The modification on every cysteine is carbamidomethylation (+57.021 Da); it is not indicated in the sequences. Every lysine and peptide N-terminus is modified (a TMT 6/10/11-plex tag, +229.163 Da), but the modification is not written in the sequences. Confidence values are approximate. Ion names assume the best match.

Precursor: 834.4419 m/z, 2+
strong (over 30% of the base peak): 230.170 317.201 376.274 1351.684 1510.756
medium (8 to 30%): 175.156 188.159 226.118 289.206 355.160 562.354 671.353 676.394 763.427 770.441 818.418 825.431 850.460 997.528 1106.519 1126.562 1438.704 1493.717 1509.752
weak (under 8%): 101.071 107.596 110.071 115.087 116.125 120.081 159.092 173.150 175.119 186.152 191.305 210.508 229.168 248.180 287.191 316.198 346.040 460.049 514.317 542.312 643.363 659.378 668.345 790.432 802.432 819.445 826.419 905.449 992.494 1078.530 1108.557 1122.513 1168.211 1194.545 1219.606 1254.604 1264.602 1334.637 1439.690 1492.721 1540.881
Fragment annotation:
376.274  y1 +K
562.354  y2 +W
676.394  y3 +N
763.427  y4 +S
850.460  y5 +S
997.528  y6 +F
1126.562  y7 +E
1351.684  y9 +PQ
317.201  b1 +S
542.312  b3 +PQ
671.353  b4 +E
818.418  b5 +F
905.449  b6 +S
992.494  b7 +S
1106.519  b8 +N
1108.557  y7-H2O
289.206  a1
514.317  a3
643.363  a4
790.432  a5
1078.530  a8
825.431  parent-H2O++
226.118  PQ internal
355.160  PQE internal
101.071  immonium Q
120.081  immonium F
159.092  immonium W
230.170  whole tag
Candidate: SPQEFSSNWK, 99%
PTMs: only the fixed ones
Formula: C70[13C]8H116N16[15N]2O22
Monoisotopic mass: 1666.8721 Da
Precursor mass error: -1.7 ppm
Taxon: Gallus gallus
Precursor neutral mass: 1666.869 Da
Stretches of unproven order: P2-Q3

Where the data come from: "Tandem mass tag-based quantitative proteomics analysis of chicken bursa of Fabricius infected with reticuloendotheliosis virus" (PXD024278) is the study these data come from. The material is from Gallus gallus. Bursa ground in liquid nitrogen, TCA/acetone precipitation, SDS lysis, trypsin digestion, TMT labelling and pooling, high-pH reversed-phase fractionation into 6 fractions; nanoLC (EASY-nLC 1000) Q Exactive Plus DDA. Conditions of this sample: strain: specific-pathogen-free chicken; material: bursa of Fabricius; fraction: 5. Proteolysis: trypsin. Fragment spectra were generated by HCD and measured on Q Exactive Plus.